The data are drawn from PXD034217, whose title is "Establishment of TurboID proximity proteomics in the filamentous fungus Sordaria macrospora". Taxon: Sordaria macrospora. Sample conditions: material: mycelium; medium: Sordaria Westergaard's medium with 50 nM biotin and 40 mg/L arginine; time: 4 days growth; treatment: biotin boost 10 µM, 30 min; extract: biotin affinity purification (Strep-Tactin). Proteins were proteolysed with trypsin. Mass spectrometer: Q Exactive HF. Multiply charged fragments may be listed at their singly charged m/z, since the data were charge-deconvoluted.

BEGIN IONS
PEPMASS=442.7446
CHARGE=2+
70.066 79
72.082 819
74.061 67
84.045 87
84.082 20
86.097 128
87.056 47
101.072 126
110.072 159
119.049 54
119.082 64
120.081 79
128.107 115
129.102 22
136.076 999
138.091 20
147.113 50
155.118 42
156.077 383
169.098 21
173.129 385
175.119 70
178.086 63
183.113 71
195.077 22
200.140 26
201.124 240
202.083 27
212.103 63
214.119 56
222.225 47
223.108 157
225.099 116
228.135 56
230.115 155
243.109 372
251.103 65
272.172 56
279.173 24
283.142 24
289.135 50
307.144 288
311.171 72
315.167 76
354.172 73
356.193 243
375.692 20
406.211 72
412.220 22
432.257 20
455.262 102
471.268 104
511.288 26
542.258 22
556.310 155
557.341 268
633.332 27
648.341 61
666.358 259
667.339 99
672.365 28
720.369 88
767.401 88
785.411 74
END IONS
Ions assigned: 156.077 -> y1 +H, 243.109 -> y2 +S, 356.193 -> y3 +L, 455.262 -> y4 +V, 228.135 -> y4^2, 556.310 -> y5 +T, 785.411 -> y7 +TQ, 201.124 -> b2 +VT, 225.099 -> y2-H2O, 666.358 -> y6-H2O, 667.339 -> y6-NH3, 767.401 -> y7-H2O, 183.113 -> b2-H2O, 311.171 -> b3-H2O, 412.220 -> b4-H2O, 511.288 -> b5-H2O, 173.129 -> a2, 212.103 -> int(TQ-H2O), 230.115 -> int(TQ), 72.082 -> immonium V, 74.061 -> immonium T, 84.045 -> immonium Q-NH3, 86.097 -> immonium L/I, 101.072 -> immonium Q, 110.072 -> immonium H
Peptide matches:
* VTQTVLSH	confident, 99%
Molecular formula: C38H65N11O13
Calculated mass: 883.4763 Da
Backbone bonds with an ion: 7 of 7
Observed mass: 883.475 Da
Specificity: one end was not made by the enzyme
Order not fixed by the main ion series: none